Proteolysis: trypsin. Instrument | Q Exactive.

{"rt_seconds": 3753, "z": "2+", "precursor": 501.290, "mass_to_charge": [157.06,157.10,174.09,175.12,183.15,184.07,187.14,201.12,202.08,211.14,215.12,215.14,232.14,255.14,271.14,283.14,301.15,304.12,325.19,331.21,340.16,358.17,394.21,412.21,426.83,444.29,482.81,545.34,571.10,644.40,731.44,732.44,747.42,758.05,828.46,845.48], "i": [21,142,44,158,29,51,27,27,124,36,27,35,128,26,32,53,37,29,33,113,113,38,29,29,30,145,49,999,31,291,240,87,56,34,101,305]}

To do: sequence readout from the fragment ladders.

Taking the precursor at m/z 501.290 with its charge of 2+, we get a neutral mass of 1000.565 Da.

y ions in order from the C-terminus, measured from water plus a proton (19.018):
y1 175.12: +156.10 = R
y2 232.14: +57.02 = G
y3 331.21: +99.07 = V
y4 444.29: +113.08 = L/I
y5 545.34: +101.05 = T
y6 644.40: +99.06 = V
y7 731.44: +87.04 = S
y8 845.48: +114.04 = N
MH+ - last y ion: 156.09 = tentatively R, or G + V, order unknown

The b-ion series, read from the N-terminus, with a start of 1.007 (one proton):
b 157.10: +156.09 = tentatively R, or G + V, order unknown
b 271.14: +114.04 = N
b 358.17: +87.03 = S

What the steps support is [gap 156.09]NSVTLVGR; they leave the rest open. Leu and Ile weigh the same, so both are written L.

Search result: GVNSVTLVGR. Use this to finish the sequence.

156.09 Da is GV, whose residues add up to 156.090.
Whole peptide: calculated 1000.567 Da, measured 1000.565.

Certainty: 0.99
Annotation: 157.10 is b2 | 174.09 is int(NS-CO) | 175.12 is y1 | 184.07 is int(NS-H2O) | 187.14 is int(TL-CO) | 201.12 is int(VT) | 202.08 is int(NS) | 215.12 is y2-NH3 | 215.14 is int(TL) | 232.14 is y2 | 271.14 is b3 | 283.14 is int(VNS-H2O) | 301.15 is int(VNS) | 331.21 is y3 | 340.16 is b4-H2O | 358.17 is b4 | 444.29 is y4 | 545.34 is y5 | 644.40 is y6 | 731.44 is y7 | 828.46 is y8-NH3 | 845.48 is y8